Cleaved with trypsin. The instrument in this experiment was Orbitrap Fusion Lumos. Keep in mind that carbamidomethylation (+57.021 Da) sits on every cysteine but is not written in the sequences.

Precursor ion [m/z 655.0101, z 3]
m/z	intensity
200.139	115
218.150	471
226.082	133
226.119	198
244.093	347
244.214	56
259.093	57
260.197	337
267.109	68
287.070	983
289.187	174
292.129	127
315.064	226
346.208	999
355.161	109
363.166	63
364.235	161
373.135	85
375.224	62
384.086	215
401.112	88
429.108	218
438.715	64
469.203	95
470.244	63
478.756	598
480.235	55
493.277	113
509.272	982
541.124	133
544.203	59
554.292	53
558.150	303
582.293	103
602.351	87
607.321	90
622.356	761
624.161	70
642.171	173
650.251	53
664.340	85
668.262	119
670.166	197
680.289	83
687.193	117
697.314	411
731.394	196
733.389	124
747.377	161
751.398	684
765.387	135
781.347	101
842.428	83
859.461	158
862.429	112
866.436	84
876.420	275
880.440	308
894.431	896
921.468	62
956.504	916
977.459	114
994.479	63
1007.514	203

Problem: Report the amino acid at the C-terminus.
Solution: It is lysine (K).

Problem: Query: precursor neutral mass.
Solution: 1962.008 Da; that is (m/z − 1.00728) times 3.

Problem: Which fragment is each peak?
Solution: y2 at 260.197 | y3 at 375.224 | y5 at 602.351 | y6 at 731.394 | y8 at 956.504 | y8(2+) at 478.756 | b3 at 364.235 | b4 at 493.277 | b5 at 607.321 | b6 at 664.340 | b7 at 765.387 | b8 at 894.431 | b9 at 1007.514 | y7-NH3 at 842.428 | y8-NH3(2+) at 470.244 | b7-H2O at 747.377 | b8-H2O at 876.420 | b8-H2O(2+) at 438.715 | a8 at 866.436 | int PQE at 355.161 | int PQEN at 469.203 | int PQENID at 697.314

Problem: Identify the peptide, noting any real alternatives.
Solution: IIHENGTEIPQENIDIK
Est. probability: 99%

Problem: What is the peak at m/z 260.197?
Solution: The ion y2 accounts for m/z 260.197: the last 2 residues (IK), charge 1+.

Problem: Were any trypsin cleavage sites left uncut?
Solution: None.

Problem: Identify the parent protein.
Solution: Actin binding protein, putative (EHI_104390, C4LZ50), residues 535 to 551.